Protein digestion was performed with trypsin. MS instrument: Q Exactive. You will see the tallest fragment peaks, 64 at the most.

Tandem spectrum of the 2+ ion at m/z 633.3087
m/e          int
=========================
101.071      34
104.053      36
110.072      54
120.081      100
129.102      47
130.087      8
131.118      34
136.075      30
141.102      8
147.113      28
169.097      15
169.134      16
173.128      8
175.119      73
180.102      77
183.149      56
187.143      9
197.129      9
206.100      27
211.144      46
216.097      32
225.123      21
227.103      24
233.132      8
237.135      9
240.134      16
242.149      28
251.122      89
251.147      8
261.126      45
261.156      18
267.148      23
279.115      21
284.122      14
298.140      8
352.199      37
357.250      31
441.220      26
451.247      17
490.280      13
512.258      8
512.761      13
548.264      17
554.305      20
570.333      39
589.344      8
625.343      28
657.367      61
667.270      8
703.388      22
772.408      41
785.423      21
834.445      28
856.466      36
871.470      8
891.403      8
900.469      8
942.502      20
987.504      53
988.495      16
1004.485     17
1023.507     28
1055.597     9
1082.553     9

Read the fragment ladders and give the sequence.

Taking the precursor at m/z 633.3087 with its charge of 2+, we get a neutral mass of 1264.603 Da.

y ladder (C-terminus first), start = water + proton (19.018):
y1 175.119: +156.101 = R
y3 441.220: +266.101 = a gap that may be E + H (this step gives no order)
y4 554.305: +113.085 = L/I
y5 625.343: +71.038 = A
y6 772.408: +147.065 = F
y7 900.469: +128.061 = Q
y8 987.504: +87.035 = S
Last y ion to MH+: 278.11 = a gap that may be D + Y, or F + M (this step gives no order)

Combined: {278.11}SQFAL{266.101}R. These steps give only the mass of each gap. Leu and Ile weigh the same, so both are written L.

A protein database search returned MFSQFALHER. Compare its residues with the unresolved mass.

MF accounts for the 278.11 gap (calc. 278.109).
HE accounts for the 266.101 gap (calc. 266.102).
Peptide mass: 1264.602 Da (calculated).

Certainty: 99%
Peaks accounted for: Imm-F at 120.081, a2 at 251.122, y1 at 175.119, Imm-H at 110.072, y8 at 987.504, y6 at 772.408, Imm-M at 104.053, Imm-Q at 101.071, y5 at 625.343, y3 at 441.220, b2 at 279.115, y4 at 554.305, y7 at 900.469
Probably mixed in: IPAAIHVNPEAQSGGPLAR [z=3] - b2 at 211.144, y6 at 570.333, y7 at 657.367, y8 at 785.423, y9 at 856.466, y11 at 1082.553